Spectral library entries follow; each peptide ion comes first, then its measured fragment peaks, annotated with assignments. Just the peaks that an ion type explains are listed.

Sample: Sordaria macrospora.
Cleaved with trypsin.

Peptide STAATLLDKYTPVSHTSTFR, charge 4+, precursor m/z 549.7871
BEGIN PEAKS
<peak mz="161.092" i="33.7"/> (a2)
<peak mz="169.134" i="6.3"/> (internal PV-CO)
<peak mz="171.076" i="25.8"/> (b2-H2O)
<peak mz="173.092" i="8.9"/> (internal TA)
<peak mz="175.119" i="13.2"/> (y1)
<peak mz="187.144" i="18.6"/> (internal TL-CO)
<peak mz="189.087" i="27.1"/> (b2)
<peak mz="197.129" i="4.6"/> (internal PV)
<peak mz="199.108" i="5.5"/> (internal TP)
<peak mz="215.139" i="9.3"/> (internal TL)
<peak mz="225.099" i="4.9"/> (internal SH)
<peak mz="242.114" i="14.3"/> (b3-H2O)
<peak mz="244.129" i="23.3"/> (internal DK)
<peak mz="357.215" i="7.6"/> (internal LDK)
<peak mz="510.266" i="26.9"/> (y4)
<peak mz="611.315" i="50.0"/> (y5)
<peak mz="730.367" i="11.5"/> (y6-H2O)
<peak mz="748.370" i="28.7"/> (y6)
<peak mz="817.407" i="19.2"/> (y7-H2O)
<peak mz="826.418" i="6.8"/> (y14++)
<peak mz="835.406" i="69.1"/> (y7)
<peak mz="934.476" i="8.0"/> (y8)
<peak mz="1013.517" i="11.2"/> (y9-H2O)
<peak mz="1031.528" i="100.0"/> (y9)
<peak mz="1132.583" i="22.7"/> (y10)
<peak mz="1295.631" i="22.9"/> (y11)
<peak mz="1538.765" i="17.1"/> (y13)
END PEAKS
Chance of being right: 0.99

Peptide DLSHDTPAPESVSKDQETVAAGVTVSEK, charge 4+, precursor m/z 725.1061
BEGIN PEAKS
<peak mz="201.123" i="5.0"/> (a2)
<peak mz="227.102" i="10.9"/> (internal PE)
<peak mz="258.145" i="3.9"/> (y2-H2O)
<peak mz="296.124" i="4.1"/> (internal DTP-H2O)
<peak mz="314.134" i="4.6"/> (internal DTP)
<peak mz="363.187" i="18.3"/> (y3)
<peak mz="395.192" i="3.2"/> (internal PAPE)
<peak mz="453.209" i="3.3"/> (b4)
<peak mz="462.256" i="10.2"/> (y4)
<peak mz="563.303" i="26.6"/> (y5)
<peak mz="568.234" i="11.2"/> (b5)
<peak mz="651.272" i="6.5"/> (b6-H2O)
<peak mz="662.371" i="12.1"/> (y6)
<peak mz="669.284" i="35.0"/> (b6)
<peak mz="719.393" i="80.1"/> (y7)
<peak mz="766.335" i="7.2"/> (b7)
<peak mz="790.430" i="55.3"/> (y8)
<peak mz="809.377" i="4.3"/> (a8)
<peak mz="819.360" i="6.0"/> (b8-H2O)
<peak mz="837.372" i="100.0"/> (b8)
<peak mz="861.464" i="71.3"/> (y9)
<peak mz="934.426" i="5.2"/> (b9)
<peak mz="960.932" i="26.0"/> (b18-NH3++)
<peak mz="1061.585" i="5.8"/> (y11)
<peak mz="1063.468" i="17.9"/> (b10)
<peak mz="1132.494" i="13.2"/> (b11-H2O)
<peak mz="1150.501" i="10.3"/> (b11)
<peak mz="1231.552" i="14.0"/> (b12-H2O)
<peak mz="1249.568" i="16.5"/> (b12)
<peak mz="1336.602" i="5.7"/> (b13)
<peak mz="1648.830" i="6.9"/> (y16)
<peak mz="1707.776" i="10.9"/> (b16)
<peak mz="1834.939" i="10.9"/> (y18)
<peak mz="1836.824" i="24.7"/> (b17)
<peak mz="1919.859" i="11.1"/> (b18-H2O)
<peak mz="1937.865" i="35.4"/> (b18)
<peak mz="1963.975" i="3.8"/> (y19)
<peak mz="2018.928" i="7.2"/> (b19-H2O)
<peak mz="2107.975" i="3.6"/> (b20)
END PEAKS
Chance of being right: 0.99

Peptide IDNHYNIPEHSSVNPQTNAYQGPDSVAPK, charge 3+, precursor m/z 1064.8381
BEGIN PEAKS
<peak mz="226.155" i="8.0"/> (y2-H2O)
<peak mz="244.166" i="54.2"/> (y2)
<peak mz="315.202" i="29.7"/> (y3)
<peak mz="452.227" i="22.4"/> (a4)
<peak mz="480.221" i="14.4"/> (b4)
<peak mz="501.302" i="20.5"/> (y5)
<peak mz="643.284" i="18.6"/> (b5)
<peak mz="713.379" i="12.2"/> (y7)
<peak mz="757.328" i="36.4"/> (b6)
<peak mz="770.406" i="49.2"/> (y8)
<peak mz="802.353" i="6.7"/> (b14-NH3++)
<peak mz="853.385" i="22.6"/> (b7-NH3)
<peak mz="870.411" i="100.0"/> (b7)
<peak mz="881.443" i="17.8"/> (y9-NH3)
<peak mz="898.465" i="19.3"/> (y9)
<peak mz="965.445" i="8.1"/> (b17-NH3++)
<peak mz="1061.521" i="43.2"/> (y10)
<peak mz="1096.495" i="13.6"/> (b9)
<peak mz="1132.568" i="19.1"/> (y11)
<peak mz="1246.614" i="26.2"/> (y12)
<peak mz="1320.590" i="11.4"/> (b11)
<peak mz="1347.653" i="38.9"/> (y13)
<peak mz="1389.615" i="23.9"/> (b12-H2O)
<peak mz="1407.626" i="6.9"/> (b12)
<peak mz="1489.669" i="23.5"/> (b13-NH3)
<peak mz="1572.763" i="76.9"/> (y15)
<peak mz="1603.696" i="6.3"/> (b14-NH3)
<peak mz="1620.742" i="64.3"/> (b14)
<peak mz="1845.840" i="6.1"/> (b16)
END PEAKS
Chance of being right: 0.99

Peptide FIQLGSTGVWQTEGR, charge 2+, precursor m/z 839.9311
BEGIN PEAKS
<peak mz="214.154" i="7.4"/> (internal IQ-CO)
<peak mz="232.140" i="8.1"/> (y2)
<peak mz="233.165" i="31.9"/> (a2)
<peak mz="242.150" i="10.2"/> (internal IQ)
<peak mz="261.160" i="16.7"/> (b2)
<peak mz="299.171" i="2.3"/> (internal QLG)
<peak mz="361.181" i="3.7"/> (y3)
<peak mz="361.225" i="1.1"/> (a3)
<peak mz="371.208" i="1.9"/> (b3-H2O)
<peak mz="389.218" i="36.6"/> (b3)
<peak mz="429.213" i="1.0"/> (y7-H2O++)
<peak mz="462.230" i="9.2"/> (y4)
<peak mz="502.299" i="3.0"/> (b4)
<peak mz="559.320" i="1.2"/> (b5)
<peak mz="572.274" i="1.4"/> (y5-H2O)
<peak mz="573.261" i="1.3"/> (y5-NH3)
<peak mz="590.289" i="9.6"/> (y5)
<peak mz="700.849" i="12.3"/> (y13-H2O++)
<peak mz="776.368" i="31.9"/> (y6)
<peak mz="875.431" i="7.0"/> (y7)
<peak mz="932.457" i="28.0"/> (y8)
<peak mz="1033.503" i="23.0"/> (y9)
<peak mz="1102.517" i="2.2"/> (y10-H2O)
<peak mz="1120.536" i="28.6"/> (y10)
<peak mz="1159.545" i="7.2"/> (y11-H2O)
<peak mz="1160.527" i="1.5"/> (y11-NH3)
<peak mz="1177.557" i="100.0"/> (y11)
<peak mz="1272.623" i="1.5"/> (y12-H2O)
<peak mz="1290.643" i="50.9"/> (y12)
<peak mz="1400.694" i="1.5"/> (y13-H2O)
<peak mz="1401.678" i="6.8"/> (y13-NH3)
<peak mz="1418.701" i="15.8"/> (y13)
END PEAKS
Chance of being right: 0.99

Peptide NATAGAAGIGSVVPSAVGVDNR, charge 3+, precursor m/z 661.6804
BEGIN PEAKS
<peak mz="157.097" i="2.1"/> (internal VG)
<peak mz="167.081" i="2.5"/> (internal PS-H2O)
<peak mz="175.119" i="1.5"/> (y1)
<peak mz="185.092" i="2.8"/> (internal PS)
<peak mz="238.118" i="3.7"/> (internal PSA-H2O)
<peak mz="256.129" i="4.7"/> (internal PSA)
<peak mz="269.124" i="2.8"/> (b3-H2O)
<peak mz="272.135" i="1.7"/> (y2-NH3)
<peak mz="287.135" i="2.1"/> (b3)
<peak mz="289.161" i="17.6"/> (y2)
<peak mz="327.203" i="3.2"/> (internal AVGV)
<peak mz="340.160" i="3.1"/> (b4-H2O)
<peak mz="355.197" i="2.5"/> (internal VPSA)
<peak mz="404.188" i="1.6"/> (y3)
<peak mz="457.737" i="12.5"/> (y9++)
<peak mz="468.219" i="1.9"/> (b6-H2O)
<peak mz="469.201" i="2.0"/> (b6-NH3)
<peak mz="486.232" i="2.5"/> (b6)
<peak mz="503.256" i="2.1"/> (y4)
<peak mz="507.273" i="1.9"/> (y10++)
<peak mz="539.252" i="1.6"/> (b7-H2O)
<peak mz="540.243" i="2.5"/> (b7-NH3)
<peak mz="557.262" i="1.9"/> (b7)
<peak mz="560.278" i="17.2"/> (y5)
<peak mz="596.277" i="2.9"/> (b8-H2O)
<peak mz="597.262" i="3.8"/> (b8-NH3)
<peak mz="614.290" i="6.0"/> (b8)
<peak mz="659.346" i="9.9"/> (y6)
<peak mz="709.363" i="3.2"/> (b9-H2O)
<peak mz="727.372" i="5.9"/> (b9)
<peak mz="730.384" i="8.2"/> (y7)
<peak mz="784.388" i="3.0"/> (b10)
<peak mz="817.416" i="11.4"/> (y8)
<peak mz="853.414" i="11.4"/> (b11-H2O)
<peak mz="871.434" i="3.7"/> (b11)
<peak mz="896.460" i="4.0"/> (y9-H2O)
<peak mz="897.448" i="3.0"/> (y9-NH3)
<peak mz="914.467" i="100.0"/> (y9)
<peak mz="952.486" i="7.1"/> (b12-H2O)
<peak mz="970.495" i="1.4"/> (b12)
<peak mz="1013.536" i="13.5"/> (y10)
<peak mz="1051.555" i="2.2"/> (b13-H2O)
<peak mz="1069.558" i="1.5"/> (b13)
<peak mz="1112.598" i="1.8"/> (y11)
<peak mz="1256.657" i="4.0"/> (y13)
END PEAKS
Chance of being right: 0.99

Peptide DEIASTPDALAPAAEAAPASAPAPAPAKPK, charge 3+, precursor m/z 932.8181
BEGIN PEAKS
<peak mz="213.087" i="2.9"/> (internal PD)
<peak mz="217.082" i="10.7"/> (a2)
<peak mz="240.134" i="3.9"/> (internal APA)
<peak mz="244.166" i="2.7"/> (y2)
<peak mz="245.077" i="49.1"/> (b2)
<peak mz="284.124" i="10.3"/> (internal PDA)
<peak mz="297.192" i="5.9"/> (internal PAK)
<peak mz="330.166" i="4.9"/> (a3)
<peak mz="358.161" i="38.1"/> (b3)
<peak mz="397.208" i="7.3"/> (internal PDAL)
<peak mz="429.198" i="18.1"/> (b4)
<peak mz="440.211" i="3.0"/> (internal PAAEA)
<peak mz="465.282" i="3.1"/> (internal PAPAK)
<peak mz="468.245" i="14.3"/> (internal PDALA)
<peak mz="498.214" i="4.6"/> (b5-H2O)
<peak mz="540.353" i="9.5"/> (y5)
<peak mz="599.268" i="6.9"/> (b6-H2O)
<peak mz="708.445" i="8.2"/> (y7)
<peak mz="876.531" i="30.6"/> (y9)
<peak mz="947.574" i="5.9"/> (y10)
<peak mz="1034.606" i="6.6"/> (y11)
<peak mz="1202.691" i="100.0"/> (y13)
<peak mz="1273.727" i="21.9"/> (y14)
<peak mz="1344.761" i="20.1"/> (y15)
<peak mz="1473.808" i="15.4"/> (y16)
<peak mz="1544.857" i="4.9"/> (y17)
<peak mz="1712.936" i="72.2"/> (y19)
<peak mz="1783.965" i="29.0"/> (y20)
<peak mz="1968.098" i="9.0"/> (y22)
<peak mz="2180.170" i="98.0"/> (y24)
<peak mz="2368.252" i="14.3"/> (y26)
END PEAKS
Chance of being right: 0.99